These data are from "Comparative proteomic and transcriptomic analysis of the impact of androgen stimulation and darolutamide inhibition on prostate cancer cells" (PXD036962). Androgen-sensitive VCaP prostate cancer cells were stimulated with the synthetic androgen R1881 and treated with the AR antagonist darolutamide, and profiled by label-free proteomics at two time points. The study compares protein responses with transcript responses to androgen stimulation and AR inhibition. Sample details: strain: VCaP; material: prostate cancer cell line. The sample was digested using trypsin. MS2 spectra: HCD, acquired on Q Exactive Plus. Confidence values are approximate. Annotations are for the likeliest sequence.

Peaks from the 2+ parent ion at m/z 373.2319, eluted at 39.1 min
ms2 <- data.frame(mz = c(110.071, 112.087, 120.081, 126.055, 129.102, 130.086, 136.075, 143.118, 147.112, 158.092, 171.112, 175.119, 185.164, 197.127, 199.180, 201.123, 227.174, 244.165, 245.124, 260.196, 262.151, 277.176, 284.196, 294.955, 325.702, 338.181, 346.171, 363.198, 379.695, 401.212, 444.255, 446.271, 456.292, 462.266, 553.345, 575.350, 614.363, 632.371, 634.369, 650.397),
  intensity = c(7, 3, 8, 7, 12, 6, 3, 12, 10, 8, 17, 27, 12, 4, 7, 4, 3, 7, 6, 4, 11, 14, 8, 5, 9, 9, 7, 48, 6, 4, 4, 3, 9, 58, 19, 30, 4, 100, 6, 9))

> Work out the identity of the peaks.
632.371: y6, 462.266: y4, 363.198: y3, 575.350: y5, 175.119: y1, 171.112: b2, 143.118: a2, 262.151: y2, 284.196: b3, 158.092: y1-NH3, 346.171: y3-NH3, 245.124: y2-NH3, 201.123: int VT, 614.363: y6-H2O, 444.255: y4-H2O, 112.087: immonium R-NH3

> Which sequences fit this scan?
LGLVTSR
Assignment confidence: high, 99%